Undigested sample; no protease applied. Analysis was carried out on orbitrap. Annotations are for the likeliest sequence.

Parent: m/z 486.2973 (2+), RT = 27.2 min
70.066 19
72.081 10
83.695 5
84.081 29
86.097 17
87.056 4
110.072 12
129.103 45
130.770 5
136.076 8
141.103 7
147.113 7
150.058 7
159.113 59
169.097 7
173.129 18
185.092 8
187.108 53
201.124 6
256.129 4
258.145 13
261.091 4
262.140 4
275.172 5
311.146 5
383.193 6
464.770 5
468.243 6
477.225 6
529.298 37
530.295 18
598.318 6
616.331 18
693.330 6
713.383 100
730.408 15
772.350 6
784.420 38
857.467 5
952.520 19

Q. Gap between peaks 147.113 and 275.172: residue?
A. Peak-to-peak difference 128.059; matches glutamine (Q), residue mass 128.059.

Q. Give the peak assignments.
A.
147.113 y_1
275.172 y_2
530.295 y_5
730.408 y_7
129.103 y_1-H2O
258.145 y_2-NH3
713.383 y_7-NH3
256.129 int. PAS
70.066 P immonium
72.081 V immonium
84.081 K-NH3 immonium
86.097 L/I immonium

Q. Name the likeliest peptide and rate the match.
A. KITVPASQK
Estimated confidence: 99%

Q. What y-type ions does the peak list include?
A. y1, y2, y5 and y7.

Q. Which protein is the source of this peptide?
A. B-cell linker protein (BLNK, Q8WV28), residues 6 to 14.

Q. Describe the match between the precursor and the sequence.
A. The calculated m/z is 486.2978, so the error is -1.1 ppm.